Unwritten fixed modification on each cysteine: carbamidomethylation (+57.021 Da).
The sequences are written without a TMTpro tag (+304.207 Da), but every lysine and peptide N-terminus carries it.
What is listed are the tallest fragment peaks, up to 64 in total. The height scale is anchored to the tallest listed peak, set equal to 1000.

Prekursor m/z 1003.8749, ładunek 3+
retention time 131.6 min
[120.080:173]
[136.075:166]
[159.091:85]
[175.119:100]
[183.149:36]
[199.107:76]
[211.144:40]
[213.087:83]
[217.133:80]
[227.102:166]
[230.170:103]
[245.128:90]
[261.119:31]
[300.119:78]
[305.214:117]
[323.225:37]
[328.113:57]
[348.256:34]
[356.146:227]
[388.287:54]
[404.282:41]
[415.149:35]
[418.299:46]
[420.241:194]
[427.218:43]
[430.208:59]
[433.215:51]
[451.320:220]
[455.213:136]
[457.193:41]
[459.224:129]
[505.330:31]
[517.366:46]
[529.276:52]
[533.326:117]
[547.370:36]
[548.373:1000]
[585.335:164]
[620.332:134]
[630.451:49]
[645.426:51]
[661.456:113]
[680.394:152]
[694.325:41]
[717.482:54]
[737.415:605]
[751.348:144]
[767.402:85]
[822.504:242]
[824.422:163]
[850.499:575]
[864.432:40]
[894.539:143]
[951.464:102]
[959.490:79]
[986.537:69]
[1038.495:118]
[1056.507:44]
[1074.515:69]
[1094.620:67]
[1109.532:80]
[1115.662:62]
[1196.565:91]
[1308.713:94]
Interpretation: VLLSICSLLCDPNPDNPLVPEIAR
How sure: fairly high
Mods: only the fixed ones
Monoisotopic mass: 3008.6000 Da
Matched intensity: 9%
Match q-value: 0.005
Protein: E2 ubiquitin-conjugating enzyme (Ube2d3, Q9D7F5)
Taxon: Mus musculus
Neutral mass: 3008.603 Da
Order not shown by the fragments: I5-N16, P17-V19, P20-A23
Assignments:
| m/z | ion |
|---|---|
| 175.119 | y1 +R |
| 585.335 | y5 |
| 894.539 | y8 +PLV |
| 404.282 | b1 +V |
| 517.366 | b2 +L |
| 630.451 | b3 +L |
| 717.482 | b4 +S |
| 305.214 | tag ion |

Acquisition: Sample: Mus musculus. Experimental condition: material: chondrocytes; extract: total protein (unenriched); fraction: 07. Enzyme: trypsin. MS/MS acquired on Orbitrap Fusion Lumos.